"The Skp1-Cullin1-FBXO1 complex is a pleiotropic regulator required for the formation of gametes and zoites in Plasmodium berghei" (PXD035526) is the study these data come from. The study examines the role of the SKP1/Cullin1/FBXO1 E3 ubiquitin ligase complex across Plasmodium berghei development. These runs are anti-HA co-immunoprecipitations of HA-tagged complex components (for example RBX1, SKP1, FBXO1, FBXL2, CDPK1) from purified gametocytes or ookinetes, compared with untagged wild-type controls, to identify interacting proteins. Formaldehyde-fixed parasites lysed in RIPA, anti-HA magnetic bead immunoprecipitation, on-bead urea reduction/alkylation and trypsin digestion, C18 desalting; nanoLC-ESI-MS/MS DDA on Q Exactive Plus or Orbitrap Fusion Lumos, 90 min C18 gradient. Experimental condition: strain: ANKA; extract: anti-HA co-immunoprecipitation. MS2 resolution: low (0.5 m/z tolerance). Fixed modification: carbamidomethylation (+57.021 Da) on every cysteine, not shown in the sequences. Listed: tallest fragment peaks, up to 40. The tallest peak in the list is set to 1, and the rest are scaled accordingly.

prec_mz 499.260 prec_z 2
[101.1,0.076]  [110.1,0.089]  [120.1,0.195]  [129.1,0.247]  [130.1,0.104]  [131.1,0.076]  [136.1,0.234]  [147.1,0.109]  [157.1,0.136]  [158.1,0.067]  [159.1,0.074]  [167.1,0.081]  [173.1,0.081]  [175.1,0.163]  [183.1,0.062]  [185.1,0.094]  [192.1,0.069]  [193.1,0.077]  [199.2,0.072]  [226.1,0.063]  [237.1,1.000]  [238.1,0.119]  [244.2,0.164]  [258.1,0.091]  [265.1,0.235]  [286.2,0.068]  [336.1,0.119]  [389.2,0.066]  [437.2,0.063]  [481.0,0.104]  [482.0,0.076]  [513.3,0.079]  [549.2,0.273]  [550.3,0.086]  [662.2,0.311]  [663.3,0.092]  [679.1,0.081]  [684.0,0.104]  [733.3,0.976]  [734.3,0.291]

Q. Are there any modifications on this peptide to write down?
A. None to report.

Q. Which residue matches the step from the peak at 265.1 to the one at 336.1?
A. Difference 71.0, in line with alanine (A) (residue mass 71.0).

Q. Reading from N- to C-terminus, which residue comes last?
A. R, arginine.

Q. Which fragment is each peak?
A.
136.1,Imm-Y
157.1,y1-H2O
175.1,y1
237.1,a2
265.1,b2
336.1,b3
389.2,y3
549.2,y4
550.3,y4 isotope
662.2,y5
663.3,y5 isotope
733.3,y6
734.3,y6 isotope

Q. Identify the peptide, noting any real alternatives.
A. TYAICTIR - very high

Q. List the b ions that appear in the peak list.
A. b2 and b3.

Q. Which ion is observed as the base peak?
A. Ion: a2. m/z: 237.1. Corresponds to the first 2 residues (TY), charge 1+, minus CO.

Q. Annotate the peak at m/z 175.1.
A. mz=175.1; ion=y1; description=the last residue (R), charge 1+

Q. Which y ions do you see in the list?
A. y1, y3, y4, y5 and y6.